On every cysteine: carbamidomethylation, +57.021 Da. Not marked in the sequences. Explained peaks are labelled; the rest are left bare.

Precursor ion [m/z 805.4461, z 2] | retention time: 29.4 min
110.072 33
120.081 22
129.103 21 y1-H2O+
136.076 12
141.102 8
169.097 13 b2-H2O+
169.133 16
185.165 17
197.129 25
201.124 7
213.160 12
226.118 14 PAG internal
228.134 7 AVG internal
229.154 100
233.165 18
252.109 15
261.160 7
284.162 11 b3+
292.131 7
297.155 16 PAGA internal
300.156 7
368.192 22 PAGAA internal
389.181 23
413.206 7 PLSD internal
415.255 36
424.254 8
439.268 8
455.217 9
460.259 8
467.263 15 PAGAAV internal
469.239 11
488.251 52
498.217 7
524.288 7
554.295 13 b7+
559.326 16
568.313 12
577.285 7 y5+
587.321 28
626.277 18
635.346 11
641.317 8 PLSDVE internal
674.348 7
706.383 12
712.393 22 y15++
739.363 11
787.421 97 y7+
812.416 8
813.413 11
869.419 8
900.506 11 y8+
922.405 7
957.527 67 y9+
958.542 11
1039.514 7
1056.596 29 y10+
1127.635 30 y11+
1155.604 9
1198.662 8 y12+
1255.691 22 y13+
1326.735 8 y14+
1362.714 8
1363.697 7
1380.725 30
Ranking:
* VSPAGAAVGIPLSDVEK (65%)
* VSPAGAAVGLPLSDVEK (35%)
The sequence fits with Ile and with Leu.
Neutral mass: 1608.878 Da

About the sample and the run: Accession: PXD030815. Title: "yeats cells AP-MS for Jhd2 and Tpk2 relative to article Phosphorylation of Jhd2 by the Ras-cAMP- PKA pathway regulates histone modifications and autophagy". Organism(s): Saccharomyces cerevisiae. Conditions of this sample: material: affinity-purified protein complexes from cell lysate; medium: YPD rich medium; time: grown to OD600 1.0; extract: anti-FLAG or IgG bead affinity purification, on-bead trypsin digest. Enzyme used for proteolysis: trypsin. Fragmentation by HCD; spectra measured on Q Exactive HF.